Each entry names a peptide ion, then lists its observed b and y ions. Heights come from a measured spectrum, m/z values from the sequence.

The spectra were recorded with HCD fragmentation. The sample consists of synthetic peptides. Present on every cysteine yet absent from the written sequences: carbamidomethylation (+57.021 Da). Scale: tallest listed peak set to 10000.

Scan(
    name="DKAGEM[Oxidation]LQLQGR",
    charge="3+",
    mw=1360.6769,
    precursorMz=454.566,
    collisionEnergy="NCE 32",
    msms=[(175.119,890,"y1"),(180.603,44,"y3++"),(232.140,1857,"y2"),(237.145,189,"y4++"),(244.129,706,"b2"),(251.119,190,"b5++"),(315.166,379,"b3"),(324.637,1710,"b6++"),(360.199,4341,"y3"),(372.188,149,"b4"),(381.179,183,"b7++"),(445.208,39,"b8++"),(473.283,10000,"y4"),(501.230,2272,"b5"),(601.342,3989,"y5"),(648.266,2998,"b6"),(714.426,1107,"y6"),(761.350,770,"b7"),(889.408,358,"b8")]
)

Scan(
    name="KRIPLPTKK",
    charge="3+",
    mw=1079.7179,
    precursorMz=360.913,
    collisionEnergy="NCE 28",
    msms=[(147.113,1031,"y1"),(237.158,2871,"y4++"),(248.174,4148,"b4++"),(275.208,1820,"y2"),(285.203,522,"b2"),(304.716,1814,"b5++"),(376.255,1519,"y3"),(398.287,913,"b3"),(473.308,10000,"y4"),(476.819,1006,"y8++"),(495.340,348,"b4"),(586.392,324,"y5"),(608.424,1486,"b5"),(806.525,226,"b7")]
)

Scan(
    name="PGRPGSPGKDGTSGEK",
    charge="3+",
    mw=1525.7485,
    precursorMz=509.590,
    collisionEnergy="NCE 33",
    msms=[(147.113,3818,"y1"),(155.081,1719,"b2"),(311.183,1456,"b3"),(325.174,1445,"b7++"),(333.177,1290,"y3"),(417.733,3389,"b9++"),(420.209,4744,"y4"),(475.246,1527,"b10++"),(488.241,4695,"y10++"),(521.257,1339,"y5"),(552.289,2766,"b6"),(578.278,7642,"y6"),(608.794,10000,"y13++"),(626.307,1578,"b14++"),(690.829,3108,"b15++"),(693.305,6953,"y7"),(706.363,4021,"b8"),(715.355,4570,"y15++"),(878.421,1134,"y9")]
)